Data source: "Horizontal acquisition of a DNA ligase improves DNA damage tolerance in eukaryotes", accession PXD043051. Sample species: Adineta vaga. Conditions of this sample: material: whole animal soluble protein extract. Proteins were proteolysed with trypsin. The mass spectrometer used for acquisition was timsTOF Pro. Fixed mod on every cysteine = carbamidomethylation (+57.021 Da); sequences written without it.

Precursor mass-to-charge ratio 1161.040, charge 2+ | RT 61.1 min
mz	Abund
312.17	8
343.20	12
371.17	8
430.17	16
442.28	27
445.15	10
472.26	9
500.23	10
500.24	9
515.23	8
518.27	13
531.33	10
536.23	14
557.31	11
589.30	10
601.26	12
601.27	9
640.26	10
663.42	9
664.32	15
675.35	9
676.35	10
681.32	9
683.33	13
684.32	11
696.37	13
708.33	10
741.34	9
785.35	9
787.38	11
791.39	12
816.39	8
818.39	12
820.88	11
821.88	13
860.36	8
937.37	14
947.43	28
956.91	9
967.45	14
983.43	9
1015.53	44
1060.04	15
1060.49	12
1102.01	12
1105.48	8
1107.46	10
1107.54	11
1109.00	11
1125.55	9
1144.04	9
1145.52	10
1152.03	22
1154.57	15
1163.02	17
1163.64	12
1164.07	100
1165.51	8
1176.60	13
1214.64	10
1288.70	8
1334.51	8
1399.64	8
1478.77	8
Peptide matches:
1) FLQEYHECPICISSDIPGR - 90%
Chemical formula: C101H153N27O32S2
Intensity explained: 19%
Cleavages seen: 7 of 18
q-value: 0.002
Neutral mass: 2320.065 Da
Order not shown by the fragments: F1-E4, P9-S14, I16-R19
Marked peaks: 312.17 y3-NH3, 442.28 y4, 518.27 b4, 557.31 y5, 681.32 b5, 818.39 b6, 820.88 y14^2, 947.43 b7, 1107.46 b8, 1152.03 precursor-H2O^2, 1214.64 y11